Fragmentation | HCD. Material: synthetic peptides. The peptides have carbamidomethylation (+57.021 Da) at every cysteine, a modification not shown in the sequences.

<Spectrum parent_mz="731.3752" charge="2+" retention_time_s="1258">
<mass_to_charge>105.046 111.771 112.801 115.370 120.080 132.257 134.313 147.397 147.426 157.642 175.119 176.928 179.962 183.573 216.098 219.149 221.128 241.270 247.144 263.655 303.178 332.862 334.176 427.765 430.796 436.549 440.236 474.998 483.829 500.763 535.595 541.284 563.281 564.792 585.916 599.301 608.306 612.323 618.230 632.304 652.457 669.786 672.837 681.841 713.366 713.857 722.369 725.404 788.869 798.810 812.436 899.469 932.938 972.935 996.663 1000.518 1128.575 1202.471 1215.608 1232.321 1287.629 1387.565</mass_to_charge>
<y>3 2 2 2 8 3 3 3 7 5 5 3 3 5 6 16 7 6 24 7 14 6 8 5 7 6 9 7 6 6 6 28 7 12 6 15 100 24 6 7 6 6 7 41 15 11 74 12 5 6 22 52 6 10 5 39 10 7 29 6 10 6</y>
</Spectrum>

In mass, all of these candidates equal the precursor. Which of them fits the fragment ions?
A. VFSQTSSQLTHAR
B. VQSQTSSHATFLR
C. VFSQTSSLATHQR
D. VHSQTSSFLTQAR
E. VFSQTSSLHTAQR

Option C: VFSQTSSLATHQR. Matched b and y fragment ions: 15 for A, 3 for B, 19 for C, 3 for D and 17 for E.

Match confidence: very high
Labelled peaks: {"immonium F": 120.080, "y(1)": 175.119, "int(SQ)": 216.098, "a(2)": 219.149, "b(2)": 247.144, "y(2)": 303.178, "b(3)": 334.176, "y(3)": 440.236, "y(9)^2+": 500.763, "y(4)": 541.284, "b(5)": 563.281, "y(10)^2+": 564.792, "y(11)-18^2+": 599.301, "y(11)^2+": 608.306, "y(5)": 612.323, "b(6)-18": 632.304, "y(12)-18^2+": 672.837, "y(12)^2+": 681.841, "precursor-18^2+": 722.369, "y(6)": 725.404, "y(7)": 812.436, "y(8)": 899.469, "y(9)": 1000.518, "y(10)": 1128.575, "y(11)": 1215.608, "b(12)": 1287.629}